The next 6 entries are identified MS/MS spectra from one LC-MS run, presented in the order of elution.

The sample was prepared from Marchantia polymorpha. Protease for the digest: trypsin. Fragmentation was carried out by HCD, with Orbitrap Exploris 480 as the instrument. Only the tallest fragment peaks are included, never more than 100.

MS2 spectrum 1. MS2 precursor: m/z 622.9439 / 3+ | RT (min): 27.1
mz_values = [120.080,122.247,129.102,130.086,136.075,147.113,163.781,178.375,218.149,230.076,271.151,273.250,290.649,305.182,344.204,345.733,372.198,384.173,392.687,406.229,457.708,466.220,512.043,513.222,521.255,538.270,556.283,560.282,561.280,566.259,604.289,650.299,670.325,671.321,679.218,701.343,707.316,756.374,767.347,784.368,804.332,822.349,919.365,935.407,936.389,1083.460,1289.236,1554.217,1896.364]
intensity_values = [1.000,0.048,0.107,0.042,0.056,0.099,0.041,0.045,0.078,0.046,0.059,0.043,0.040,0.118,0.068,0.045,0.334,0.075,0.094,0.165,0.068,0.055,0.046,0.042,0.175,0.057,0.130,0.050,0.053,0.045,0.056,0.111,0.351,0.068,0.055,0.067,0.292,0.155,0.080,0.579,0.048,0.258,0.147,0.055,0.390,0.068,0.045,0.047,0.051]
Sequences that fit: {"RNTPSNNFNN(deam)GEDTSAK": 0.98}
Identified fragments:
147.113 y1
218.149 y2
305.182 y3
406.229 y4
521.255 y5
650.299 y6
707.316 y7
822.349 y8
936.389 y9
1083.460 y10
271.151 b2
372.198 b3
556.283 b5
670.325 b6
784.368 b7
392.687 b7^2+
466.220 b8^2+
129.102 y1-H2O
130.086 y1-NH3
804.332 y8-H2O
919.365 y9-NH3
538.270 b5-H2O
767.347 b7-NH3
384.173 b7-NH3^2+
457.708 b8-NH3^2+
344.204 a3
756.374 a7
230.076 int. NN(deam)
120.080 immonium F

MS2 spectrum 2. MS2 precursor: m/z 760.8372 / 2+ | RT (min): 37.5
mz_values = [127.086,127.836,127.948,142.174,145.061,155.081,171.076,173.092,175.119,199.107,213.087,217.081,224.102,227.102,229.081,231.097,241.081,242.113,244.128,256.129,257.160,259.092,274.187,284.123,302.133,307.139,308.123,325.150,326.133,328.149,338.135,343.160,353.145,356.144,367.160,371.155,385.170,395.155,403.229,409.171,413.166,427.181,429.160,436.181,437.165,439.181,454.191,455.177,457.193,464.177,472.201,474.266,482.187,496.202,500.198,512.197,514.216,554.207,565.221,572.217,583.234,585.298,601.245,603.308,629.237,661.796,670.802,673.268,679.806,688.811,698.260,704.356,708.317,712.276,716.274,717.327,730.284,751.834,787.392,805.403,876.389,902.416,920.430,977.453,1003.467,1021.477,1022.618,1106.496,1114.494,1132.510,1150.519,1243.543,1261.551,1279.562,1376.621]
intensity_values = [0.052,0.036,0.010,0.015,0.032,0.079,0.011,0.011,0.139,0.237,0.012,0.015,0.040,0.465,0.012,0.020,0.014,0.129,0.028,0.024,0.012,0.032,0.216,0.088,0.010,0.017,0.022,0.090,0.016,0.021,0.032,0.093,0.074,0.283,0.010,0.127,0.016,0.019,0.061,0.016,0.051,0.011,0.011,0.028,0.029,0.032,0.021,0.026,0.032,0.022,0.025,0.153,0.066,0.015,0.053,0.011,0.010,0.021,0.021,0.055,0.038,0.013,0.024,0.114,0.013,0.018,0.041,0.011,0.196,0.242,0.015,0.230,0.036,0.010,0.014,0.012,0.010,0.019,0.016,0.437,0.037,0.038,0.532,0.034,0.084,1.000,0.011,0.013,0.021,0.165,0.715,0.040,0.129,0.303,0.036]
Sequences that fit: {"SGPEETDTTEAEVR": 0.99}
Identified fragments:
175.119 y1
274.187 y2
403.229 y3
474.266 y4
603.308 y5
704.356 y6
805.403 y7
920.430 y8
1021.477 y9
1150.519 y10
1279.562 y11
1376.621 y12
688.811 y12^2+
717.327 y13^2+
145.061 b2
242.113 b3
371.155 b4
500.198 b5
601.245 b6
716.274 b7
257.160 y2-NH3
585.298 y5-H2O
787.392 y7-H2O
902.416 y8-H2O
1003.467 y9-H2O
1132.510 y10-H2O
1261.551 y11-H2O
679.806 y12-H2O^2+
708.317 y13-H2O^2+
224.102 b3-H2O
353.145 b4-H2O
482.187 b5-H2O
583.234 b6-H2O
698.260 b7-H2O
343.160 a4
472.201 a5
751.834 parent-H2O^2+
127.086 int. GP-CO
155.081 int. GP
199.107 int. PE-CO
213.087 int. ET-H2O
217.081 int. TD
227.102 int. PE
231.097 int. ET
241.081 int. EE-H2O
259.092 int. EE
284.123 int. GPE
302.133 int. TEA
338.135 int. PEE-H2O
356.144 int. PEE
413.166 int. GPEE
457.193 int. PEET
572.217 int. PEETD
673.268 int. PEETDT

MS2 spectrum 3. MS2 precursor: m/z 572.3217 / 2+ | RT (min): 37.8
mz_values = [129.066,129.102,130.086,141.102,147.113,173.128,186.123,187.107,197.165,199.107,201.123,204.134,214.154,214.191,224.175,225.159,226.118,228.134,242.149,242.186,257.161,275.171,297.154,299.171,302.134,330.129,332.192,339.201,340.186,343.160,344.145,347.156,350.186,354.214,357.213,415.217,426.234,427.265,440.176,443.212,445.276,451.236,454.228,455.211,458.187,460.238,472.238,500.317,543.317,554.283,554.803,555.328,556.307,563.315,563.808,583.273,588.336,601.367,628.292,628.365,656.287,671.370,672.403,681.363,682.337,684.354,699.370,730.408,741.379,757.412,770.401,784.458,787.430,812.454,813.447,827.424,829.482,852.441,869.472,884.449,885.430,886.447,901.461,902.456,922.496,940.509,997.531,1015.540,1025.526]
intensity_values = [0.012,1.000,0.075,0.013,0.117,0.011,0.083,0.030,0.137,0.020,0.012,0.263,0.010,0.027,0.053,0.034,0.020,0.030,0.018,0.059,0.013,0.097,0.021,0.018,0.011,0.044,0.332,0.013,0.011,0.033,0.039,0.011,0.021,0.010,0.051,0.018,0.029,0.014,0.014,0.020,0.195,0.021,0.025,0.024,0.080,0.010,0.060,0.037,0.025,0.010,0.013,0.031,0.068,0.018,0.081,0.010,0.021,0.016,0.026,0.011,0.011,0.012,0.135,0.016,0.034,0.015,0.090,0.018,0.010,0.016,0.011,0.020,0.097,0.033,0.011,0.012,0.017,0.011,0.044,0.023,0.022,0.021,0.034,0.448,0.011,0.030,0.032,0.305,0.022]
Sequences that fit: {"KLDDVQIGAGK": 0.99}
Identified fragments:
147.113 y1
204.134 y2
275.171 y3
332.192 y4
445.276 y5
672.403 y7
787.430 y8
902.456 y9
1015.540 y10
242.186 b2
357.213 b3
472.238 b4
699.370 b6
350.186 b6^2+
812.454 b7
869.472 b8
940.509 b9
997.531 b10
129.102 y1-H2O
130.086 y1-NH3
186.123 y2-H2O
187.107 y2-NH3
257.161 y3-H2O
556.307 y6-NH3
770.401 y8-NH3
884.449 y9-H2O
885.430 y9-NH3
224.175 b2-H2O
225.159 b2-NH3
339.201 b3-H2O
340.186 b3-NH3
454.228 b4-H2O
455.211 b4-NH3
554.283 b5-NH3
682.337 b6-NH3
852.441 b8-NH3
426.234 b8-H2O^2+
922.496 b9-H2O
214.191 a2
671.370 a6
784.458 a7
563.315 parent-H2O^2+
563.808 parent-NH3^2+
129.066 int. GA
214.154 int. QI-CO
228.134 int. VQ
242.149 int. QI
299.171 int. QIG
330.129 int. DDV
343.160 int. DVQ
344.145 int. LDD
443.212 int. LDDV
458.187 int. DDVQ

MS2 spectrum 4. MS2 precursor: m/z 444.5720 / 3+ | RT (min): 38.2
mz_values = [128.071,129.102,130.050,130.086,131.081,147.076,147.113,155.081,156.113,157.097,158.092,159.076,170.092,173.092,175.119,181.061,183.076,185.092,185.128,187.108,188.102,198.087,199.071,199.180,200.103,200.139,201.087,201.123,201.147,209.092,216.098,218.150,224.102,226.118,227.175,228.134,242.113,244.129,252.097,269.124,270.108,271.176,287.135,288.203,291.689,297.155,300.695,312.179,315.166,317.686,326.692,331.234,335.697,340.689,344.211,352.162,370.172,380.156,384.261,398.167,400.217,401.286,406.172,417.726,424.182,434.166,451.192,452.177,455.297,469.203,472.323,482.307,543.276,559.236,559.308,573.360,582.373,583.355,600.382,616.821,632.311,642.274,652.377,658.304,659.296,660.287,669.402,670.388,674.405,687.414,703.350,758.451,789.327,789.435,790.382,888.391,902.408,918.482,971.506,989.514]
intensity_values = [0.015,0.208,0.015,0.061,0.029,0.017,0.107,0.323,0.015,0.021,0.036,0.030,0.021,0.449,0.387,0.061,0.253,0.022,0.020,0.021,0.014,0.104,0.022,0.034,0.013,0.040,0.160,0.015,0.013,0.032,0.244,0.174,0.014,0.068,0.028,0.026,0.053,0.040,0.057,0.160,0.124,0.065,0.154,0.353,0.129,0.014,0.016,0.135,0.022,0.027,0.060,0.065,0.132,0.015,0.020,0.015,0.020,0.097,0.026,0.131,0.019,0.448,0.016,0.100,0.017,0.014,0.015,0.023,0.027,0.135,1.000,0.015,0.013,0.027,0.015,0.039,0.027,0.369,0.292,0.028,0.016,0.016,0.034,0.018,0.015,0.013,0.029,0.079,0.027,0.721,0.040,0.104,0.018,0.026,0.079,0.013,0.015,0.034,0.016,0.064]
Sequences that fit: {"VDKAEDTELIAK": 0.90}
Identified fragments:
147.113 y1
218.150 y2
331.234 y3
573.360 y5
674.405 y6
789.435 y7
918.482 y8
989.514 y9
559.308 y10^2+
616.821 y11^2+
543.276 b5
658.304 b6
888.391 b8
129.102 y1-H2O
130.086 y1-NH3
200.139 y2-H2O
201.123 y2-NH3
971.506 y9-H2O
187.108 a2

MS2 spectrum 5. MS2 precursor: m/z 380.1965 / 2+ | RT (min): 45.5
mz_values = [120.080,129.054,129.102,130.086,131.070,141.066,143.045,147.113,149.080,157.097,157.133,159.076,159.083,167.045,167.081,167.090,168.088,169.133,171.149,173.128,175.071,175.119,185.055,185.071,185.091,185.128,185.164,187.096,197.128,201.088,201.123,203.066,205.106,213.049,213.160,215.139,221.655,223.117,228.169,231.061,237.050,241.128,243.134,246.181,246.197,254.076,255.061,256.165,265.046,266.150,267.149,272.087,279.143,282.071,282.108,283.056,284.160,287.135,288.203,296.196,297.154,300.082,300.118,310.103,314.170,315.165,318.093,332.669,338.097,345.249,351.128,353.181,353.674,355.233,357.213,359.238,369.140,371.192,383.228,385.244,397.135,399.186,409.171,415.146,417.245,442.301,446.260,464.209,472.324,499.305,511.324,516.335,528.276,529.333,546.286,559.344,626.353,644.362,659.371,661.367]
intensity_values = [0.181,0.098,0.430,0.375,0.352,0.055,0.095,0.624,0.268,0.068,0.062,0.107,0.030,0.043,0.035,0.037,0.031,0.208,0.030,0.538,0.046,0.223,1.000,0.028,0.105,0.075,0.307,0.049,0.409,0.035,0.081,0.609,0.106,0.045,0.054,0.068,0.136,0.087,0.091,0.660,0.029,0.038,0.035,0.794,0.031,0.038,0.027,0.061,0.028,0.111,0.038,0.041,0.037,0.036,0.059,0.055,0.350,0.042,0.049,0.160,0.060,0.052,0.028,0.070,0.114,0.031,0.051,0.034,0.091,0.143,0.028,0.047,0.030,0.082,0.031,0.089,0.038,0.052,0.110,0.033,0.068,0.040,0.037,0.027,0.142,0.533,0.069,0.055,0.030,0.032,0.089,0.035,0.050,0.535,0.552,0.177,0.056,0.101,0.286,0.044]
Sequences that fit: {"DDSPVVK": 0.99}
Identified fragments:
147.113 y1
246.181 y2
345.249 y3
442.301 y4
221.655 y4^2+
529.333 y5
644.362 y6
231.061 b2
318.093 b3
415.146 b4
129.102 y1-H2O
130.086 y1-NH3
228.169 y2-H2O
511.324 y5-H2O
256.165 y5-H2O^2+
626.353 y6-H2O
314.170 y6-NH3^2+
213.049 b2-H2O
300.082 b3-H2O
397.135 b4-H2O
203.066 a2
371.192 parent-H2O^2+
266.150 int. SPV-H2O
282.108 int. DSP-H2O
284.160 int. SPV
296.196 int. PVV
300.118 int. DSP
383.228 int. SPVV
399.186 int. DSPV

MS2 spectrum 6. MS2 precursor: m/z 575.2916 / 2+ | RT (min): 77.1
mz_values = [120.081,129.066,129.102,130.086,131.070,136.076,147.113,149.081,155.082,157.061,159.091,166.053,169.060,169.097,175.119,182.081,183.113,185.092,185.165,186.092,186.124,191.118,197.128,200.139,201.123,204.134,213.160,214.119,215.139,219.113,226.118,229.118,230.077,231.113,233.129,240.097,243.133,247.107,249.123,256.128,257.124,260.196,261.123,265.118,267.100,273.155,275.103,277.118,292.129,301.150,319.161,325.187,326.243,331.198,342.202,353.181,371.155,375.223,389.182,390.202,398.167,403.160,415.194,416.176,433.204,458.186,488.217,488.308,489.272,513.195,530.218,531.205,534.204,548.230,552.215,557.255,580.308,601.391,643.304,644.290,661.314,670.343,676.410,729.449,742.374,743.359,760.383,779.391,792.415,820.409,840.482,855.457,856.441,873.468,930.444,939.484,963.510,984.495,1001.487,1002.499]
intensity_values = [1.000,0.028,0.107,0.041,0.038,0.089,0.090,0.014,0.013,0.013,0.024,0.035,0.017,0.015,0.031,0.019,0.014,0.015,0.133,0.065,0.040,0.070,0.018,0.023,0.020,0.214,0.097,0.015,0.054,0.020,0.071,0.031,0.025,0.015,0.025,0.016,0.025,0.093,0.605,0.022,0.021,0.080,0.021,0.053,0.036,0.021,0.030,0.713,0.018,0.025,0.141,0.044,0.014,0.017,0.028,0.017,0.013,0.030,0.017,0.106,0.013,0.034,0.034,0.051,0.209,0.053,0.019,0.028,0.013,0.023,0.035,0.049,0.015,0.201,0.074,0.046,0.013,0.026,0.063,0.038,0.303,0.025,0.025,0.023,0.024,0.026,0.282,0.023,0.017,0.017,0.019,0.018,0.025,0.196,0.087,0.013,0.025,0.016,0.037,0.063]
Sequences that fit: {"FEIVLDNN(deam)GK": 0.99}
Identified fragments:
147.113 y1
204.134 y2
319.161 y3
433.204 y4
548.230 y5
661.314 y6
760.383 y7
873.468 y8
277.118 b2
390.202 b3
489.272 b4
129.102 y1-H2O
130.086 y1-NH3
186.124 y2-H2O
301.150 y3-H2O
415.194 y4-H2O
416.176 y4-NH3
530.218 y5-H2O
531.205 y5-NH3
643.304 y6-H2O
644.290 y6-NH3
742.374 y7-H2O
743.359 y7-NH3
855.457 y8-H2O
856.441 y8-NH3
984.495 y9-H2O
249.123 a2
185.165 int. IV-CO
201.123 int. LD-CO
213.160 int. IV
215.139 int. EI-CO
229.118 int. LD
230.077 int. DN
243.133 int. EI
326.243 int. IVL
342.202 int. EIV
458.186 int. LDNN(deam)
120.081 immonium F